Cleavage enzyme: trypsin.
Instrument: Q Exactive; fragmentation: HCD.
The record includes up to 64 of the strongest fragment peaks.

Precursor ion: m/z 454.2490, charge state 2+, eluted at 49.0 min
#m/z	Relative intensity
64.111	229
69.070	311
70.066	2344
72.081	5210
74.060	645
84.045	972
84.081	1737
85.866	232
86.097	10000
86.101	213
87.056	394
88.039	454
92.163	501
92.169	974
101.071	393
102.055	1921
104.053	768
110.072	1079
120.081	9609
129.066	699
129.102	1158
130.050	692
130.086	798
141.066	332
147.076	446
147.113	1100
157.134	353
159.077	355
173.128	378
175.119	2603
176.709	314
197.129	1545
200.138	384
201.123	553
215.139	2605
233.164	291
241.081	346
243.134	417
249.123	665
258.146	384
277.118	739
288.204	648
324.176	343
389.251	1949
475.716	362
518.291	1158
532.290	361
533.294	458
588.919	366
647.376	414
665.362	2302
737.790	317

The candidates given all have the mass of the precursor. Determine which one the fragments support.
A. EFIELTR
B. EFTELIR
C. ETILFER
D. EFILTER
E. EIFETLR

E, that is, EIFETLR.

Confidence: 0.99
Annotated peaks:
86.10,Imm-L/I
120.08,Imm-F
215.14,a2
175.12,y1
665.36,y5
389.25,y3
102.06,a1
518.29,y4
84.05,Imm-E-H2O
277.12,int(FE)
249.12,int(FE-CO)
288.20,y2
74.06,Imm-T
243.13,b2
324.18,y5-H2O^2+